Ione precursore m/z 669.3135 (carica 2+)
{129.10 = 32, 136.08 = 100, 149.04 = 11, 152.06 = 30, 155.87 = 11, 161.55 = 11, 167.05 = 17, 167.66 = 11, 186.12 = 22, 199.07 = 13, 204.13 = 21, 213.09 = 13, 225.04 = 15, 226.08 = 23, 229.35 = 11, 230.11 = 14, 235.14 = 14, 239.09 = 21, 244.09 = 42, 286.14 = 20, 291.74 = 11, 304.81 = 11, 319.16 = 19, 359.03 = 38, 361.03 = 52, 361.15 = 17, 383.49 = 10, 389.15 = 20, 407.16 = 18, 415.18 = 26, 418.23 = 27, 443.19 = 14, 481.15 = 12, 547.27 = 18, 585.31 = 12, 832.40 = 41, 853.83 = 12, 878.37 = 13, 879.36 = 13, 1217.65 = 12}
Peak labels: [(204.13, "y(2)"), (319.16, "y(3)"), (418.23, "y(4)"), (547.27, "y(5)"), (832.40, "y(8)"), (244.09, "b(2)"), (407.16, "b(3)"), (129.10, "y(1)-H2O"), (186.12, "y(2)-H2O"), (226.08, "b(2)-H2O"), (389.15, "b(3)-H2O"), (286.14, "internal-VAD"), (415.18, "internal-ADVE"), (136.08, "imm. Y")]
Peptide call: ENYVADVEVDGK - 99%
Theoretical neutral mass: 1336.6147 Da
Precursor error: -1.7 ppm

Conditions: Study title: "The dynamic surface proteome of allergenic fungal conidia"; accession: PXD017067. Sample conditions: strain: CEA10; material: resting conidia. The peptides come from proteins digested with trypsin. Note that the instrument was Q Exactive.